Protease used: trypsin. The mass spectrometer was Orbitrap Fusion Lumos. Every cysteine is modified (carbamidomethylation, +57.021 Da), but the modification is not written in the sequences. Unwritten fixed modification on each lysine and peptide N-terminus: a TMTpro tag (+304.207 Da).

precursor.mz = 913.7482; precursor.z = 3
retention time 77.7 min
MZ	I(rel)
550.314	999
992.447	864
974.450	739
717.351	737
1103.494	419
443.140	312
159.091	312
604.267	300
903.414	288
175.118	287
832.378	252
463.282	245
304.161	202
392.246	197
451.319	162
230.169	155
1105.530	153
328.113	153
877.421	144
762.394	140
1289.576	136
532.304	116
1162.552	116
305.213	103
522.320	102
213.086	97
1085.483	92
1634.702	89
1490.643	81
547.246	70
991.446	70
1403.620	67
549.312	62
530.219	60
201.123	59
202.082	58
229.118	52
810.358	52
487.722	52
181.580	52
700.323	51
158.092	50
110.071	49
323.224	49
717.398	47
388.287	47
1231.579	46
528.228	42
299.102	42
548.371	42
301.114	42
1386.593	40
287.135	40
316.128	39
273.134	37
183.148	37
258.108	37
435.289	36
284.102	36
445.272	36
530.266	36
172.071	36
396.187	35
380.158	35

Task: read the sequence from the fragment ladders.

In neutral form, the 3+ precursor at m/z 913.7482 has a mass of 2738.223 Da.

From a start of water plus a proton (19.018), the y ions read from the C-terminal end:
y1 175.118: +156.100 = R
y2 304.161: +129.043 = E
y4 547.246: +243.085 = a mass that would fit D + Q, or E + N, or G + W
y5 604.267: +57.021 = G
y6 717.351: +113.084 = L/I
y7 832.378: +115.027 = D
y8 903.414: +71.036 = A
y9 974.450: +71.036 = A
y10 1103.494: +129.044 = E
y11 1289.576: +186.082 = W
y12 1403.620: +114.044 = N
y13 1490.643: +87.023 = S
y15 1634.702: +144.059 = a mass that would fit G + S
What is left from the last y ion to MH+: 1104.53 = an open gap

With a proton (1.007) as the starting point, the b ladder from the N-terminus reads:
b1 392.246: +391.239 = S with the terminal +304.21
b2 463.282: +71.036 = A
b3 550.314: +87.032 = S
b5 762.394: +212.080 = a mass that would fit D + P
b6 877.421: +115.027 = D
b7 992.447: +115.026 = D
b8 1105.530: +113.083 = L/I
b9 1162.552: +57.022 = G

Across the two ladders, b 1162.552 to the complement of y 1490.643: 87.04 = S

Partial sequence: SAS[gap 212.080]DDLGSSNWEAADLG[gap 243.085]ER. Mass does not tell L from I, so L stands for either.

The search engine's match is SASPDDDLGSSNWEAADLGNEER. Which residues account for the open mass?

PD accounts for the 212.080 gap (calc. 212.080).
NE accounts for the 243.085 gap (calc. 243.086).
The whole peptide comes to 2738.223 Da, against 2738.223 measured.

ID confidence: 99%
Fragment assignments: 158.092 y1-NH3; 159.091 W immonium; 172.071 int GN; 175.118 y1; 201.123 int DL-CO; 202.082 int SN; 213.086 int PD; 229.118 int DL; 258.108 int AAD; 287.135 y2-NH3; 301.114 int GNE; 304.161 y2; 305.213 cleaved tag; 316.128 int WE; 328.113 int PDD; 392.246 b1; 435.289 a2; 443.140 int PDDD; 445.272 b2-H2O; 463.282 b2; 522.320 a3; 530.219 y4-NH3; 532.304 b3-H2O; 547.246 y4; 550.314 b3; 604.267 y5; 700.323 y6-NH3; 717.351 y6; 762.394 b5; 832.378 y7; 877.421 b6; 903.414 y8; 974.450 y9; 992.447 b7; 1085.483 y10-H2O; 1103.494 y10; 1105.530 b8; 1162.552 b9; 1231.579 b10-H2O; 1289.576 y11; 1386.593 y12-NH3; 1403.620 y12; 1490.643 y13; 1634.702 y15